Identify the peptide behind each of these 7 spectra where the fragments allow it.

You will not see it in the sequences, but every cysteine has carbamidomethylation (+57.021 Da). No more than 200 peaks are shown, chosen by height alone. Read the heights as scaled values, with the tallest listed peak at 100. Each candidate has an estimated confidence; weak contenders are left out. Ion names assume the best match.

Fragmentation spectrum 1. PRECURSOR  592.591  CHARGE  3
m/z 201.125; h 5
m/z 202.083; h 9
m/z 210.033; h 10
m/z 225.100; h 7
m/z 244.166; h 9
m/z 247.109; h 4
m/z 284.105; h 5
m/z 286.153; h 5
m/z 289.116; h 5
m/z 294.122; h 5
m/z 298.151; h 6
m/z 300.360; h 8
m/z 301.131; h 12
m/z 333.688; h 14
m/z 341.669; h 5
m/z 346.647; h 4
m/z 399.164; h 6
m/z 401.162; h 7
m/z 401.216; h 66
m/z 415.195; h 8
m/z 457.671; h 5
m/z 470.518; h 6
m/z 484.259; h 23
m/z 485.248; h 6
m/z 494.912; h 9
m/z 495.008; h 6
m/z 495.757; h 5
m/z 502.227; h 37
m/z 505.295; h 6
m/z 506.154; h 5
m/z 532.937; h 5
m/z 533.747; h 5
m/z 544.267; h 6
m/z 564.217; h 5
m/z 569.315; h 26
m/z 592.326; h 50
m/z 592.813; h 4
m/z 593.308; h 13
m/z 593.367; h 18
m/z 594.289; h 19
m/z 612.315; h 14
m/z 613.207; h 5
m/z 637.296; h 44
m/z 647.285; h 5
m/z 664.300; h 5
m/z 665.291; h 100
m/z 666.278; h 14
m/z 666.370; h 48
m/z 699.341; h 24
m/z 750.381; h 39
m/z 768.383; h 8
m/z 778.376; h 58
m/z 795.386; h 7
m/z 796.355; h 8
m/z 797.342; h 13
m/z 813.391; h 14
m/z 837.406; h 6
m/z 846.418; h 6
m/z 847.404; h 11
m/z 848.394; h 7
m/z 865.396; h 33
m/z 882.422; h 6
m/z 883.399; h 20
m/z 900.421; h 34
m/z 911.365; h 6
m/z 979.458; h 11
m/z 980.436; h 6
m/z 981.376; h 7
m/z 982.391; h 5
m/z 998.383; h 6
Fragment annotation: 201.125 internal LS, 202.083 internal SN, 286.153 b2, 289.116 internal SNS, 346.647 y5-H2O++, 399.164 y6++, 401.216 y3, 415.195 b3, 502.227 b4, 533.747 b9++, 564.217 y4-H2O, 612.315 y5-H3PO4, 637.296 a5, 647.285 b5-H2O, 665.291 b5, 699.341 y6-H3PO4, 750.381 a6, 778.376 b6, 813.391 y7-H3PO4, 847.404 b7-H2O, 900.421 y8-H3PO4, 911.365 y7, 979.458 b8, 981.376 y8-NH3
Likeliest peptide: REESYLSNSQT[+79.9663]PER (firm)
Chemical formula: C69H111N22O31P

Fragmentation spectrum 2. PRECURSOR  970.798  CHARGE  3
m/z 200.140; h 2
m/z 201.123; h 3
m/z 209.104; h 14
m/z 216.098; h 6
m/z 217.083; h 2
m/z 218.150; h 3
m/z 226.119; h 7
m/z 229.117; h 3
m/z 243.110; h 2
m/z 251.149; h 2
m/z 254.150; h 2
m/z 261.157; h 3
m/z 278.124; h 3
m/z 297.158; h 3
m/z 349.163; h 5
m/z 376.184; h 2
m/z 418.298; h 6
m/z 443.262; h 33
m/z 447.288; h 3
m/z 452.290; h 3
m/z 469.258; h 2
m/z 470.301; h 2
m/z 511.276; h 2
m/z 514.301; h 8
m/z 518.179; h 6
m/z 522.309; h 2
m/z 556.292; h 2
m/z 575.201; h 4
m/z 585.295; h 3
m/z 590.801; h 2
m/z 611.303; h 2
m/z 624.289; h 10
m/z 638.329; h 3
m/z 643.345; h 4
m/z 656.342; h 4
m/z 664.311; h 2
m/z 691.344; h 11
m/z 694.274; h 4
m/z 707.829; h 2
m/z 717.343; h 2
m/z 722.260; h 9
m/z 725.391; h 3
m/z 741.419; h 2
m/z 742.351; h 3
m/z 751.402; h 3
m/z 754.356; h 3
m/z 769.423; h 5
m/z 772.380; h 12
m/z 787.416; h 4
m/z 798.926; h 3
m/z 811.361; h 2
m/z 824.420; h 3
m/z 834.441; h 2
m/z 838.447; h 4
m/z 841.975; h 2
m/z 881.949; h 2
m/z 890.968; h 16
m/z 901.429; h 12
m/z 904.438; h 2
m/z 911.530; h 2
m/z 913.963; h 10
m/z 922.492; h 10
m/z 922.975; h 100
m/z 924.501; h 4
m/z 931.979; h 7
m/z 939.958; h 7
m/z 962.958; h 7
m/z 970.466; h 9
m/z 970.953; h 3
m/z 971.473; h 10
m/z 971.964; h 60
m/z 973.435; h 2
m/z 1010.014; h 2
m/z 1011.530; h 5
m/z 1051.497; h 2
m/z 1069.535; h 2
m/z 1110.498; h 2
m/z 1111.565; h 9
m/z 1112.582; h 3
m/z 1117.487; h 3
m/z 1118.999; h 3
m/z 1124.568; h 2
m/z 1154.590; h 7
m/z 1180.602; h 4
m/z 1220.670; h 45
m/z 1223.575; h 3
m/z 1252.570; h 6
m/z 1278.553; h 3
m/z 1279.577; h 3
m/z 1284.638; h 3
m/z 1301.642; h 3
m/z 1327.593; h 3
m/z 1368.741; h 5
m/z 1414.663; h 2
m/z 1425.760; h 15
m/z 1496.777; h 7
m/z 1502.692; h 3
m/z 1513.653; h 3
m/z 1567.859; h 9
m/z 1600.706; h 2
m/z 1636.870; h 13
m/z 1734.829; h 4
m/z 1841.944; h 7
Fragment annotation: 200.140 y2-H2O, 201.123 b2, 218.150 y2, 254.150 b3-H2O, 297.158 internal APQ, 443.262 y4, 514.301 y5, 556.292 y10++, 585.295 b6, 590.801 y11-H3PO4++, 638.329 b7-H2O, 643.345 y6, 656.342 b7, 664.311 y12-H3PO4++, 707.829 y13-H3PO4++, 751.402 b8-H2O, 769.423 b8, 772.380 y7, 838.447 b9-H2O, 901.429 y8, 1111.565 y10, 1180.602 y11-H3PO4, 1278.553 y11, 1414.663 y13-H3PO4
Likeliest peptide: LSAQGQAISVVGSLSSM[+15.9949]S[+79.9663]PLEEEAPQAK (firm)
Chemical formula: C119H201N32O48PS

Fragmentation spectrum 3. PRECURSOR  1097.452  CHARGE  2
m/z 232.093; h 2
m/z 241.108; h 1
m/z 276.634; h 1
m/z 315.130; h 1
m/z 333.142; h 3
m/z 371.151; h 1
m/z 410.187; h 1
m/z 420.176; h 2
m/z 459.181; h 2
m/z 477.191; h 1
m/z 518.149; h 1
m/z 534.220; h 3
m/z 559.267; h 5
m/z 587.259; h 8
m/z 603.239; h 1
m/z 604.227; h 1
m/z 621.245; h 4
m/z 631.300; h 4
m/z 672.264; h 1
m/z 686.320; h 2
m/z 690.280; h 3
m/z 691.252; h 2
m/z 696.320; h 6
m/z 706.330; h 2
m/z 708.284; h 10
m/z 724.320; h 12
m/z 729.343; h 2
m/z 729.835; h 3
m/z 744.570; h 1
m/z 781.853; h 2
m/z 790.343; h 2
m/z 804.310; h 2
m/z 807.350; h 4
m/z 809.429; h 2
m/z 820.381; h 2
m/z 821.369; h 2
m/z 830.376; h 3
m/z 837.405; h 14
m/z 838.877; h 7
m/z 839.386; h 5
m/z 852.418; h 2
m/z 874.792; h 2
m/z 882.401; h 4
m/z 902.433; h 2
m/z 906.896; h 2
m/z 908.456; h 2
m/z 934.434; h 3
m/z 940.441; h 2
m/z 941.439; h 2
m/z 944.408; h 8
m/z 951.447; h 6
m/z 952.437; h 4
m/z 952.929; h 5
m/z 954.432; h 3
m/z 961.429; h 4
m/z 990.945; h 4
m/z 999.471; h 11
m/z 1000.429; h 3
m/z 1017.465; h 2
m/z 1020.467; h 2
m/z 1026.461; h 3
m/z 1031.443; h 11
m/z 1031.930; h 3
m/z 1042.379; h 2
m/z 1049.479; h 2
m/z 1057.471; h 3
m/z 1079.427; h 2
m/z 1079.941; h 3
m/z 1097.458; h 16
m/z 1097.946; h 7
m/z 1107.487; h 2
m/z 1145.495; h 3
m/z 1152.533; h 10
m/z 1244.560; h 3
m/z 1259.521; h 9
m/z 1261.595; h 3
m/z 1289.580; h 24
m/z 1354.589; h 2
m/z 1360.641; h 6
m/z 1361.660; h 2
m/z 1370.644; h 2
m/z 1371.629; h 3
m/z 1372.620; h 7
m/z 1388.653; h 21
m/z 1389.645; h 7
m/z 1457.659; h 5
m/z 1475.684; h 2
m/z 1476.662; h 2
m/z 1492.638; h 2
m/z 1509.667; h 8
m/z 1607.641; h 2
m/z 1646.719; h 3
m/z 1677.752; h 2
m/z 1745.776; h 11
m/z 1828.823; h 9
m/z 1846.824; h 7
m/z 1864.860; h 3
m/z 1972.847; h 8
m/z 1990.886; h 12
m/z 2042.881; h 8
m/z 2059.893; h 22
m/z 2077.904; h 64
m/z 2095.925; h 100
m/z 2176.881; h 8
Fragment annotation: 232.093 y3-H3PO4, 333.142 y4-H3PO4, 420.176 y5-H3PO4, 518.149 y5, 534.220 y6-H3PO4, 559.267 a5, 587.259 b5, 621.245 y7-H3PO4, 686.320 b12-NH3++, 696.320 a6, 708.284 y8-H3PO4, 724.320 b6, 729.343 b13-H2O++, 729.835 b13-NH3++, 781.853 b14++, 804.310 y15++, 807.350 y9-H3PO4, 820.381 b7-NH3, 830.376 b15-NH3++, 837.405 b7, 838.877 b15++, 882.401 b16++, 934.434 b8-NH3, 944.408 y10-H3PO4, 951.447 b8, 952.437 b18-H2O++, 954.432 y18-H3PO4++, 961.429 b18++, 1020.467 b9-H2O, 1042.379 y10, 1097.458 precursor++, 1145.495 y12-H3PO4, 1152.533 b10, 1259.521 y13-H3PO4, 1289.580 b11, 1370.644 b12-H2O, 1371.629 b12-NH3, 1372.620 y14-H3PO4, 1388.653 b12, 1389.645 b12 iso1, 1457.659 b13-H2O, 1475.684 b13, 1509.667 y15-H3PO4, 1607.641 y15, 1646.719 y16-H3PO4, 1745.776 b16-H2O, 1846.824 b17-H2O, 1864.860 b17, 1990.886 b19-H3PO4
Likeliest peptide: TSFNHHINSNHVSSNSTGS[+79.9663]S (fair) / TSFNHHINSNHVSSNSTGSS[+79.9663] (speculative) / TSFNHHINSNHVSSNST[+79.9663]GSS (speculative)

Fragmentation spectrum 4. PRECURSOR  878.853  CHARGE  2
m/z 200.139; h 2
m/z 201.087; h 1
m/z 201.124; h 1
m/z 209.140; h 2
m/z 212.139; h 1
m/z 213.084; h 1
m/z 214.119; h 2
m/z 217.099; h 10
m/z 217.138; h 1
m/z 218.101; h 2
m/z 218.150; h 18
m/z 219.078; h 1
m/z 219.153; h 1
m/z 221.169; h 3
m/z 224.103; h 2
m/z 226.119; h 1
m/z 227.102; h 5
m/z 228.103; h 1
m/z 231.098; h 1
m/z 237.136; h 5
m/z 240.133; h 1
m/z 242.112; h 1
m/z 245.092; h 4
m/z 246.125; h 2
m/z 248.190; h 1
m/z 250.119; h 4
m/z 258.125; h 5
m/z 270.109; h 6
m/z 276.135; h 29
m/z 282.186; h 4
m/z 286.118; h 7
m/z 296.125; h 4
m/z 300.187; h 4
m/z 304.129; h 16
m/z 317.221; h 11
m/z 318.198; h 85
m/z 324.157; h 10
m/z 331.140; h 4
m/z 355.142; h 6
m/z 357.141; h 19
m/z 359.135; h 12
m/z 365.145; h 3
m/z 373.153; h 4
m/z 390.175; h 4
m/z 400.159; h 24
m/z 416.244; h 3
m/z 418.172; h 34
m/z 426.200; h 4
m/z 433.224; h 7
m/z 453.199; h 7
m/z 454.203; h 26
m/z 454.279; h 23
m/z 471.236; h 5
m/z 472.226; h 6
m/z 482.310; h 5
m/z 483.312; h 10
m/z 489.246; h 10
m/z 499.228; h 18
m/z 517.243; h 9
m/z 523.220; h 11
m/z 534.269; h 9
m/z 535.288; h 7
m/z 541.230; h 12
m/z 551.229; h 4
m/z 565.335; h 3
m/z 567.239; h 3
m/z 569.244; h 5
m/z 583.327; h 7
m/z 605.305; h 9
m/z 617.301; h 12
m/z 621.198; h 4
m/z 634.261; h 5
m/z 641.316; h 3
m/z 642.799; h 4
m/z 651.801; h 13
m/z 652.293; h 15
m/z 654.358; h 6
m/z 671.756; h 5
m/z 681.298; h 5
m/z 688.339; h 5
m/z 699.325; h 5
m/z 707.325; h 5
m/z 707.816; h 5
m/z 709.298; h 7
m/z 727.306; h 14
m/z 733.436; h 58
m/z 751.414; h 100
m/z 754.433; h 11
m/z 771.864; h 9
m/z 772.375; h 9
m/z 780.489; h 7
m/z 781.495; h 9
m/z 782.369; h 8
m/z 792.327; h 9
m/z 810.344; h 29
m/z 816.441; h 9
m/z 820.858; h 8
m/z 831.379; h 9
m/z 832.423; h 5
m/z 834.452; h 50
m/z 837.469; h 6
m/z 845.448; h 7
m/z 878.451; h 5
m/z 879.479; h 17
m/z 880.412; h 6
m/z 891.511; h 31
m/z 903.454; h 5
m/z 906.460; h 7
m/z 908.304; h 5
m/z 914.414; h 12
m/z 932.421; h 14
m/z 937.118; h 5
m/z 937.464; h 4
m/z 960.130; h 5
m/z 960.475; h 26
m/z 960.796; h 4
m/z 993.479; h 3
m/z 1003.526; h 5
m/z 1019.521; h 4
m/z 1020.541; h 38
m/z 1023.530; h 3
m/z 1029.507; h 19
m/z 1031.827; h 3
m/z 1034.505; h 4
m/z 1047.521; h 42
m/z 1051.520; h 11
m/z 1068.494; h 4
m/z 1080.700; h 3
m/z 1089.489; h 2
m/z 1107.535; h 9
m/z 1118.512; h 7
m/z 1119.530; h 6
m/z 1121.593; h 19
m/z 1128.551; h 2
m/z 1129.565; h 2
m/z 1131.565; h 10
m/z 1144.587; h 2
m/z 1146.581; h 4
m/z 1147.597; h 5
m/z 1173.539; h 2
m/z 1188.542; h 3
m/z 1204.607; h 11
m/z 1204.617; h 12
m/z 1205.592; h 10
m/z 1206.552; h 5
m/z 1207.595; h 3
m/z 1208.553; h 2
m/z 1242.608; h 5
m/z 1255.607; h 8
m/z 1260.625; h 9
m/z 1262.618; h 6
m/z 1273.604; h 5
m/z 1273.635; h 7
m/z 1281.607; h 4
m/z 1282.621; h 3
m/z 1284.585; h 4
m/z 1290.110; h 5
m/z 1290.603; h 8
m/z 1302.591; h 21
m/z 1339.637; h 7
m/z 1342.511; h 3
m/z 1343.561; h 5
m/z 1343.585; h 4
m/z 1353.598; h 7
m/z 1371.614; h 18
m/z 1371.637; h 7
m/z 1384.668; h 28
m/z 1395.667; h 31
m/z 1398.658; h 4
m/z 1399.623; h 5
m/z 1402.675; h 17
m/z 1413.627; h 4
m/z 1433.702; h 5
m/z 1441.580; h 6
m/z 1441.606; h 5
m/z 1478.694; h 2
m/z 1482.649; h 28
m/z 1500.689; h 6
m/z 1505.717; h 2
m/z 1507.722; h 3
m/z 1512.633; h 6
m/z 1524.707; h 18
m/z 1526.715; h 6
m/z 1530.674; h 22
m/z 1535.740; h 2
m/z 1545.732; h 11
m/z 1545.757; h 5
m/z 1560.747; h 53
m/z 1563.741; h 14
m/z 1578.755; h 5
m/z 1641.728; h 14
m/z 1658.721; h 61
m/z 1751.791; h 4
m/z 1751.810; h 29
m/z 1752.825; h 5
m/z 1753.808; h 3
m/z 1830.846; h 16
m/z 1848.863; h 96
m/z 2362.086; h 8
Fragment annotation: 200.139 y2-H2O, 201.124 y2-NH3, 218.150 y2, 219.153 y2 iso1, 270.109 b3-H2O, 317.221 y3, 357.141 b4-H3PO4, 454.279 y4, 534.269 internal PAEHV, 541.230 b6-H3PO4, 583.327 y5, 605.305 internal PAEHVA, 621.198 b6-H2O, 642.799 y11-H2O++, 651.801 y11++, 654.358 y6, 671.756 b12-H3PO4++, 727.306 b7-H3PO4, 751.414 y7, 834.452 y8-H3PO4, 914.414 y8-H2O, 932.421 y8, 1020.541 y9-H3PO4, 1118.512 y9, 1204.607 y11-H3PO4, 1284.585 y11-H2O, 1302.591 y11, 1342.511 b12-H3PO4, 1371.614 y12-H3PO4, 1441.580 b13-H3PO4, 1512.633 b14-H3PO4
Likeliest peptide: SAES[+79.9663]PSWT[+79.9663]PAEHVAK (tentative) / S[+79.9663]AESPSWT[+79.9663]PAEHVAK (tentative)

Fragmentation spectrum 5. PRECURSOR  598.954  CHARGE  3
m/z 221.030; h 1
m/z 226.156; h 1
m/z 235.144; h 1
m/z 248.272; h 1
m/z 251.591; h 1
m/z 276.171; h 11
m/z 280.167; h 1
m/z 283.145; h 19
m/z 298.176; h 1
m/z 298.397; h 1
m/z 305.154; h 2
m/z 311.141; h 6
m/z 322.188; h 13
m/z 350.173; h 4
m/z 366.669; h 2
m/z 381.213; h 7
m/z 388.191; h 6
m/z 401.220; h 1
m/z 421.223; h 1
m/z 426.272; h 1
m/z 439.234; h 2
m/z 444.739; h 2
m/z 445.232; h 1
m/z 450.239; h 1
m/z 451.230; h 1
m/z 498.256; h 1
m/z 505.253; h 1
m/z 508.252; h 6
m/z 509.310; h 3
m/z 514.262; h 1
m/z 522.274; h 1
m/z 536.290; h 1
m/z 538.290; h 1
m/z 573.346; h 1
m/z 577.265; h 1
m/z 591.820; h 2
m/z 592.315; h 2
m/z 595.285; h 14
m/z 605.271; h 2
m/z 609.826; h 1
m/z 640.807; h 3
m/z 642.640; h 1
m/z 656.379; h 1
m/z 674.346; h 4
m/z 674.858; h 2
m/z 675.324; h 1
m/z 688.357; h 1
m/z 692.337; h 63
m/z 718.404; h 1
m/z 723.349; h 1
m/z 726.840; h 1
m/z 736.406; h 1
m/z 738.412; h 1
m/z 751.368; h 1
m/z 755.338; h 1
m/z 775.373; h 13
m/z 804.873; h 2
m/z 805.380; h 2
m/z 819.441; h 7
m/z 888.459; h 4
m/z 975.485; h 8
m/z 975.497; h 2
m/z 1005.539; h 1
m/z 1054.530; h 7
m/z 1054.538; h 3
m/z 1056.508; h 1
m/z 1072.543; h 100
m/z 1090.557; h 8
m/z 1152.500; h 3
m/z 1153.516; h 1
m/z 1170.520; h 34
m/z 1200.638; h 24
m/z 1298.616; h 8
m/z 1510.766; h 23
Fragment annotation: 226.156 internal KP, 276.171 internal FK, 280.167 internal PSL-H2O, 283.145 internal YF-CO, 298.176 internal PSL, 311.141 internal YF, 322.188 y2, 350.173 b3, 388.191 y7-H3PO4++, 426.272 internal KPSL, 439.234 internal YFK, 451.230 y3, 508.252 y4, 536.290 internal YFKP, 595.285 y5, 640.807 y11-H2O++, 692.337 y6, 723.349 y12++, 775.373 y7-H3PO4, 804.873 y13++, 805.380 y13++ iso1, 888.459 y8-H3PO4, 975.485 y9-H3PO4, 1005.539 b9-H3PO4, 1072.543 y10-H3PO4, 1152.500 y10-H2O, 1170.520 y10, 1200.638 y11-H3PO4, 1298.616 y11, 1510.766 y13-H3PO4
Likeliest peptide: SVYFKPSLT[+79.9663]PSGEFR (firm)
Chemical formula: C80H120N19O26P

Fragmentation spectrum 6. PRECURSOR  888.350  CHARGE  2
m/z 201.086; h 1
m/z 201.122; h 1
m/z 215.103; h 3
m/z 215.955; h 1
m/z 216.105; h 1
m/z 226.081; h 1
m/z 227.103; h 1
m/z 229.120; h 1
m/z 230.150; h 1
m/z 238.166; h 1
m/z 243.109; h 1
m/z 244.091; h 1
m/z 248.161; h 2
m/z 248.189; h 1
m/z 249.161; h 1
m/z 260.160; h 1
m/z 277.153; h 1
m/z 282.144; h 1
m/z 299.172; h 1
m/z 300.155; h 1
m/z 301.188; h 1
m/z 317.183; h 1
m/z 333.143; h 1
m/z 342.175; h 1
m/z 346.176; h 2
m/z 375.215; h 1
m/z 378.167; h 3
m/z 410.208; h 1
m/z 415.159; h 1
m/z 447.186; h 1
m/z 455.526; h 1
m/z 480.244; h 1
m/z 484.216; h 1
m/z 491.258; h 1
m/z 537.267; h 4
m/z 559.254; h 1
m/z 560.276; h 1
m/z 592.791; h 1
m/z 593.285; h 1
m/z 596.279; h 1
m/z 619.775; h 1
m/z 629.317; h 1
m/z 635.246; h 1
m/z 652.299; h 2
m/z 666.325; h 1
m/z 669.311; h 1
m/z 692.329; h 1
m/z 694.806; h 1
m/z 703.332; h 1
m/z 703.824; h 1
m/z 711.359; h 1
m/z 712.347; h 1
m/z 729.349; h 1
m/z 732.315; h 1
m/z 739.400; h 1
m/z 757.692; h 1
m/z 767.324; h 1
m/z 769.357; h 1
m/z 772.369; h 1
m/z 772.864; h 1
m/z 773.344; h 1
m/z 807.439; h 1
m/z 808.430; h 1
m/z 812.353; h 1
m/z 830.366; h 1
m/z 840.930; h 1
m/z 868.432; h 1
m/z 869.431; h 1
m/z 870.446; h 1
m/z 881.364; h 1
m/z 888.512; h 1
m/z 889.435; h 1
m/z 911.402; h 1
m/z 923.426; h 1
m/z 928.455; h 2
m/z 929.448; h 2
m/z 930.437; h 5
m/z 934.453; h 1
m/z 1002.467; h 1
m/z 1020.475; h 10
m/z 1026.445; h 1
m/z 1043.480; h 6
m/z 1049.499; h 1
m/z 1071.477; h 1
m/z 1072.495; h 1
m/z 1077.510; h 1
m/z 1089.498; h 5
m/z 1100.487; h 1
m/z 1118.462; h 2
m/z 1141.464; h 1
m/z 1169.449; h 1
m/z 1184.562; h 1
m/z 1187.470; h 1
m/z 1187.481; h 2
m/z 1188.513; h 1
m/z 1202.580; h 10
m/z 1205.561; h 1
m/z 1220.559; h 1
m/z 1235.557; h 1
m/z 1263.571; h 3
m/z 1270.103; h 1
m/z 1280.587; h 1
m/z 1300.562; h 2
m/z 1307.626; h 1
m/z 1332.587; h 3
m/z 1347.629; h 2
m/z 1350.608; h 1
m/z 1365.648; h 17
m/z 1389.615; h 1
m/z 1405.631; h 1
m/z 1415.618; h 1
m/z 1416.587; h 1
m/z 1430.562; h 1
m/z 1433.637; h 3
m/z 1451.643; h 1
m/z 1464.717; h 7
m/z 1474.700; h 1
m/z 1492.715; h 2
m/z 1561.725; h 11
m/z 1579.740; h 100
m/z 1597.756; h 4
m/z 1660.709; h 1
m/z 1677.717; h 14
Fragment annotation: 215.103 b2, 216.105 b2 iso1, 230.150 y2-H2O, 248.161 y2, 317.183 y3-H3PO4, 378.167 b3, 415.159 y3, 480.244 y4-H3PO4, 491.258 b4, 537.267 y5-H3PO4, 560.276 b5-H3PO4, 635.246 y5, 652.299 y6-H3PO4, 732.315 y12-H3PO4++, 767.324 y7-H3PO4, 911.402 b7, 923.426 y8-H3PO4, 928.455 b8-H3PO4, 1020.475 y9-H3PO4, 1026.445 b8, 1043.480 b9-H3PO4, 1100.487 b10-H3PO4, 1118.462 y9, 1141.464 b9, 1187.481 y10-H3PO4, 1263.571 b11-H3PO4, 1300.562 y11-H3PO4, 1430.562 b12-H3PO4
Likeliest peptide: DVYLS[+79.9663]PRDDGYS[+79.9663]TK (good) / DVYLS[+79.9663]PRDDGYST[+79.9663]K (speculative)
Chemical formula: C70H108N18O32P2

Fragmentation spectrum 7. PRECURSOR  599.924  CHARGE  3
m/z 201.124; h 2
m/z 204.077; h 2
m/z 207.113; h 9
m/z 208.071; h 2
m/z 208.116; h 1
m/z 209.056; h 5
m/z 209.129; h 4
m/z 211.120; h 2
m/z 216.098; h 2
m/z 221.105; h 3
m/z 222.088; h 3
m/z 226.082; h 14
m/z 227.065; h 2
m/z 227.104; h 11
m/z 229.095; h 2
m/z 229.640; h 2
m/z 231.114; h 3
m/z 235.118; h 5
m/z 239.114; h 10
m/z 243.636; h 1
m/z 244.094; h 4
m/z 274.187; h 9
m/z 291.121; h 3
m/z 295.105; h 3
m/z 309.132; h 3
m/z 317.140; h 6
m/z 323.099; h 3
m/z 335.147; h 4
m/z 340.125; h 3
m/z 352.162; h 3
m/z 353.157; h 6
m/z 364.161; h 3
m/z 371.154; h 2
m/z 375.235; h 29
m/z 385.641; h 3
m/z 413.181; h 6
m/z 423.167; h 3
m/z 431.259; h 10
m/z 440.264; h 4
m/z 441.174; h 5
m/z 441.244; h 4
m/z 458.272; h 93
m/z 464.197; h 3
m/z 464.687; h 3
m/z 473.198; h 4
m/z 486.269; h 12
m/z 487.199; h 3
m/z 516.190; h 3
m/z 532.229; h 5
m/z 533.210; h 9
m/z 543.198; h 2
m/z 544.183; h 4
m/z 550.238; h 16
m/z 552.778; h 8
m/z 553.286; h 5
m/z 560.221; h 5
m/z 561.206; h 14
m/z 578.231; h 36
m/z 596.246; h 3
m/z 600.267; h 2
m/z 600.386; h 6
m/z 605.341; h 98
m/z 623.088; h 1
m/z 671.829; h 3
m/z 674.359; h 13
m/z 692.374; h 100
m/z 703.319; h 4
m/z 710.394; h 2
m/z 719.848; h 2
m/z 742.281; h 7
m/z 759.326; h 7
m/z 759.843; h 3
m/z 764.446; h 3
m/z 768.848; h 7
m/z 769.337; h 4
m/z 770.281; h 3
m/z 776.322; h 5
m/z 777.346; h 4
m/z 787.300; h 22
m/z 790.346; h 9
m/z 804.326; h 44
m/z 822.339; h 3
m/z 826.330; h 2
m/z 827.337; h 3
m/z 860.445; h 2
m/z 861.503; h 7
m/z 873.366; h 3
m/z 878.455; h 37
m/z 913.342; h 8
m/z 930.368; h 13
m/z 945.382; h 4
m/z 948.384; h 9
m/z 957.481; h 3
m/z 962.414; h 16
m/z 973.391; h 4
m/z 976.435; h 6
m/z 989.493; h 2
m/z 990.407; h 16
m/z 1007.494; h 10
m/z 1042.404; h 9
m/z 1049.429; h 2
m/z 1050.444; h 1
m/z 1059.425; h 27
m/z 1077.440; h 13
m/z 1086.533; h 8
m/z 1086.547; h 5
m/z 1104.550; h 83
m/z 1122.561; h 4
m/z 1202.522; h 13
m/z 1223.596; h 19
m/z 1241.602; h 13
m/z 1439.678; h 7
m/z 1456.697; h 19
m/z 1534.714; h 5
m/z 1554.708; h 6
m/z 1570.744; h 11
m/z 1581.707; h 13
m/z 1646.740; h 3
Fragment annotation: 201.124 internal TV, 211.120 internal TH-CO, 216.098 a2, 221.105 internal TH-H2O, 226.082 b2-H2O, 227.065 b2-NH3, 227.104 internal PE, 229.095 internal NN, 229.640 y4-H3PO4++, 235.118 internal HP, 239.114 internal TH, 244.094 b2, 274.187 y2, 335.147 internal NTH-H2O, 340.125 b3-H2O, 352.162 y5++, 353.157 internal NTH, 364.161 internal HPE, 375.235 y3, 413.181 internal PEW, 441.174 b4-H2O, 458.272 y4-H3PO4, 550.238 internal HPEW, 552.778 y9-H3PO4++, 578.231 b5-H2O, 596.246 b5, 605.341 y5-H3PO4, 671.829 y11-H3PO4++, 692.374 y6-H3PO4, 703.319 y5, 768.848 y12-H2O++, 769.337 y12-NH3++, 790.346 y6, 804.326 b7-H2O, 822.339 b7, 878.455 y7-H3PO4, 976.435 y7, 990.407 b8-H2O, 1007.494 y8-H3PO4, 1077.440 b9-H2O, 1104.550 y9-H3PO4, 1202.522 y9, 1241.602 y10-H3PO4, 1456.697 y12-H3PO4, 1570.744 y13-H3PO4
Likeliest peptide: ENNTHPEWSFT[+79.9663]TVR (good)
Chemical formula: C75H109N22O28P

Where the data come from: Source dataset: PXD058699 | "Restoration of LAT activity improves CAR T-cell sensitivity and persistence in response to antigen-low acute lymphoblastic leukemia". Sampled organism(s): Homo sapiens. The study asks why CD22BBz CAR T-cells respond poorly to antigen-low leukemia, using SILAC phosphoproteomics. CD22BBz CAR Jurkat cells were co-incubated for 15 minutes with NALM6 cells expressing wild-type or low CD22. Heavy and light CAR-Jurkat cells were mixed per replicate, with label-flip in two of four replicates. Digestion enzyme: trypsin. Run on Q Exactive HF-X. These are deconvoluted peaks, so an ion of higher charge, the precursor included, can appear at its 1+ m/z.